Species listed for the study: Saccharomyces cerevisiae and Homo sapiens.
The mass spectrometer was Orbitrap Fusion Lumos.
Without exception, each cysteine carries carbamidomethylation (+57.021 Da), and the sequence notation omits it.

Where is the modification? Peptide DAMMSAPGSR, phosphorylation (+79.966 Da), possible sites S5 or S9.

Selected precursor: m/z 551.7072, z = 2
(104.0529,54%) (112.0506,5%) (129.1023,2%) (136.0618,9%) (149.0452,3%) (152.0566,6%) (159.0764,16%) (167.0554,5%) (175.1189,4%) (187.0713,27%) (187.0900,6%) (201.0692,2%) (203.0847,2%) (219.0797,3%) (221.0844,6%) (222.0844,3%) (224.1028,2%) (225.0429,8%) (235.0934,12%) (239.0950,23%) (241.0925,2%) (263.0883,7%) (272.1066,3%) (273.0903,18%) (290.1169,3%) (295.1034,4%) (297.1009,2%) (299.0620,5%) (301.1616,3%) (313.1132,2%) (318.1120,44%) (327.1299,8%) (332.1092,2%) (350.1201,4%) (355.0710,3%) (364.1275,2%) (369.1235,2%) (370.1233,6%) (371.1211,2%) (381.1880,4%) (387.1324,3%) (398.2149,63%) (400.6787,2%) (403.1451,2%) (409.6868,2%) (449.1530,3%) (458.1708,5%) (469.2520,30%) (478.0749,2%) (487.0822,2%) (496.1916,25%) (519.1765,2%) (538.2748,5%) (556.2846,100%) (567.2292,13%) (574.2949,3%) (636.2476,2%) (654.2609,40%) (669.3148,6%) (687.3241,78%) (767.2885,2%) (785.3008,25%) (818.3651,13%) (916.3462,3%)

The modification is located at S9, i.e. DAMMSAPGS(ph)R. Evidence: y4 at 496.1916 and y5 at 567.2292. Fits S9. Does not fit S5.

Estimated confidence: almost certain
Fragment annotation: 104.0529 [immonium M] | 159.0764 [a2] | 175.1189 [y1] | 187.0713 [b2] | 201.0692 [internal-MS-H2O] | 203.0847 [internal-AM] | 219.0797 [internal-MS] | 235.0934 [internal-MM-CO] | 263.0883 [internal-MM] | 290.1169 [a3] | 301.1616 [y3-H3PO4] | 318.1120 [b3] | 332.1092 [internal-MMS-H2O] | 350.1201 [internal-MMS] | 398.2149 [y4-H3PO4] | 409.6868 [y8-H3PO4++] | 449.1530 [b4] | 469.2520 [y5-H3PO4] | 496.1916 [y4] | 556.2846 [y6-H3PO4] | 567.2292 [y5] | 636.2476 [y6-H2O] | 654.2609 [y6] | 687.3241 [y7-H3PO4] | 767.2885 [y7-H2O] | 785.3008 [y7] | 818.3651 [y8-H3PO4] | 916.3462 [y8]